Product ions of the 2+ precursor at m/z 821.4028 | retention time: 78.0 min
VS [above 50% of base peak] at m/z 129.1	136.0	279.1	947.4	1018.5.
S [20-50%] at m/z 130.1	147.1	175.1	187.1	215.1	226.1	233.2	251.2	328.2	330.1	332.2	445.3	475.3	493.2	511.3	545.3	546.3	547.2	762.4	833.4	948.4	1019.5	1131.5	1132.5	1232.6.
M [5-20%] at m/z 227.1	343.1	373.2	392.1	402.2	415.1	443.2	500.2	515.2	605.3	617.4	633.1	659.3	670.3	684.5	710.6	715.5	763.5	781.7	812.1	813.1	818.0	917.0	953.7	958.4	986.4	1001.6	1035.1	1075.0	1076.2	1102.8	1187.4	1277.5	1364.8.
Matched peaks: 147.1 -> y1+, 332.2 -> y3+, 445.3 -> y4+, 546.3 -> y5+, 659.3 -> y6+, 762.4 -> y7+, 833.4 -> y8+, 947.4 -> y9+, 1018.5 -> y10+, 1131.5 -> y11+, 1232.6 -> y12+, 279.1 -> b2+, 511.3 -> b4+, 129.1 -> y1-H2O+, 392.1 -> b3-H2O+, 493.2 -> b4-H2O+, 251.2 -> a2+, 948.4 -> y9+ M+1, 1019.5 -> y10+ M+1
What it could be:
1. YDMTLANACITLGQK (99%)
PTMs: none
Monoisotopic mass: 1640.7902 Da
Precursor mass error: +0.5 ppm
Matched intensity: 46%
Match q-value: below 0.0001
Protein: Leukotriene A-4 hydrolase (lta4h.L, Q6IP81)
Species: Xenopus laevis
Order not fixed by the main ion series: Y1-D2, G13-Q14

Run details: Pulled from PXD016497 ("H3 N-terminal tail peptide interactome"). Species sampled: Xenopus laevis. Recorded for this sample: material: egg extract; extract: biotinylated H3.3 N-terminal tail peptide pull-down, streptavidin beads. The peptides come from proteins digested with trypsin. Acquisition: HCD on Orbitrap Fusion. Expect fragment mass errors of up to 0.5 m/z.